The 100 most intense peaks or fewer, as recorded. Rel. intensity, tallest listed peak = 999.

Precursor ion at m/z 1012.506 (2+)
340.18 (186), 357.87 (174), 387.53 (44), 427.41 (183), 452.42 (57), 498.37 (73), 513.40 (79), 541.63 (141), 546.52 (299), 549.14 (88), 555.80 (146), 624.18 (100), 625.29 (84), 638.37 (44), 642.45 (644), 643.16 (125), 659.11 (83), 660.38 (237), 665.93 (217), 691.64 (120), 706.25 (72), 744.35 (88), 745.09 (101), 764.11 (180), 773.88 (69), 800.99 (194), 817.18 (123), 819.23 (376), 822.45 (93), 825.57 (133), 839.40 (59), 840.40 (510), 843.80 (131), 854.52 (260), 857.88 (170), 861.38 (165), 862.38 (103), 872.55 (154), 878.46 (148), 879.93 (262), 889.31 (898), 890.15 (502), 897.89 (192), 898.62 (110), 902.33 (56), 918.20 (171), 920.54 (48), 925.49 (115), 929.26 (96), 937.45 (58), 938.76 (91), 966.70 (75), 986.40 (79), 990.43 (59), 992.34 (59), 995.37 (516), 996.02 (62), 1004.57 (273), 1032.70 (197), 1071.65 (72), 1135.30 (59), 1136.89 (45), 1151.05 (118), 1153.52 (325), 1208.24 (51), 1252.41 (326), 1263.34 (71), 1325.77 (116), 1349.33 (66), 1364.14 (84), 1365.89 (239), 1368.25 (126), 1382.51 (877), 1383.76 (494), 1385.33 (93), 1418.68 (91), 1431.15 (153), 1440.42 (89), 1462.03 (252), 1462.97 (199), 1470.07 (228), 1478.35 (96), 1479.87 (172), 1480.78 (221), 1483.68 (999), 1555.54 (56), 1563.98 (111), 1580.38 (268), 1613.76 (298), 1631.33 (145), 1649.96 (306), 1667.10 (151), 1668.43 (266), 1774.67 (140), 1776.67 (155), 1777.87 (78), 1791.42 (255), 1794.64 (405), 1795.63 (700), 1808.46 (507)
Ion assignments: y14 = 1483.68; y13 = 1382.51; b6 = 642.45; b17 = 1794.64; y3-18 = 340.18; y8 = 817.18; b6-18 = 624.18; y6 = 659.11; a5 = 513.40
Top hit: SKPVETPPEQNGTLTSQPN
Confidence: 55%
Other contenders: nothing close

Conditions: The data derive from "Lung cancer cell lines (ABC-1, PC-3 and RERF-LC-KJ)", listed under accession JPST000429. The biological source of the sample is Homo sapiens. Proteolysis: trypsin. Setup: LTQ Orbitrap, CID. Fragment m/z values are accurate only to about 0.5.